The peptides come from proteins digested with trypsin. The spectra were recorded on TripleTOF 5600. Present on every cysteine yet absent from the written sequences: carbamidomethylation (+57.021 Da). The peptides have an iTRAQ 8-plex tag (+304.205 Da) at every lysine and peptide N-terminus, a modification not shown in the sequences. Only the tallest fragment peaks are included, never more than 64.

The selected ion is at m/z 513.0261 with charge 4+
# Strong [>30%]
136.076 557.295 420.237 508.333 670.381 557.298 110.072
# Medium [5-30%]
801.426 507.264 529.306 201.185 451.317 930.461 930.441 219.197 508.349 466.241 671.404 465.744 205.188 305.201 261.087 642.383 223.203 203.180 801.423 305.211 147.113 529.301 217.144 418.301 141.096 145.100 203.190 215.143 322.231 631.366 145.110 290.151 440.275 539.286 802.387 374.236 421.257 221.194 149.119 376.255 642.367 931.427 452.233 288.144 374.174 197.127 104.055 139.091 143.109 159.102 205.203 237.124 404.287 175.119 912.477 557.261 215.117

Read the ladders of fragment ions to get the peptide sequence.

The precursor at m/z 513.0261, charge 4+, has a neutral mass of 2048.075 Da.

Reading the y ions from the C-terminus, with water plus a proton (19.018) as the start:
y1 451.317: +432.299 = K(+304.21)
y2 508.333: +57.016 = G
y3 671.404: +163.071 = Y
Between the last y ion and the whole peptide (MH+): 1377.68 = residues not identified by this step

b ions: N-terminus first, starting mass one proton (1.007):
b1 420.237: +419.230 = D with the terminal +304.21
b2 557.298: +137.061 = H
b3 670.381: +113.083 = L/I
b4 801.423: +131.042 = M
b5 930.461: +129.038 = E

b 930.461 plus y 671.404 differs from the neutral mass plus two protons by 448.22 = residues not identified by this step

That gives DHLME[448.22]YGK; these steps do not settle the rest. Each L may be isoleucine.

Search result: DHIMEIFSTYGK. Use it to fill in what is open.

448.22: IFST, 448.232 by calculation
Total: 2048.086 Da calculated, 2048.075 Da from the precursor.

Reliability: 0.99
Marked peaks: 104.055 is imm. M, 110.072 is imm. H, 136.076 is imm. Y, 261.087 is internal ME, 305.211 is intact tag, 374.174 is internal IME, 420.237 is b1, 451.317 is y1, 465.744 is b5(2+), 508.333 is y2, 529.306 is a2, 539.286 is b2-18, 557.298 is b2, 642.383 is a3, 670.381 is b3, 671.404 is y3, 801.423 is b4, 930.461 is b5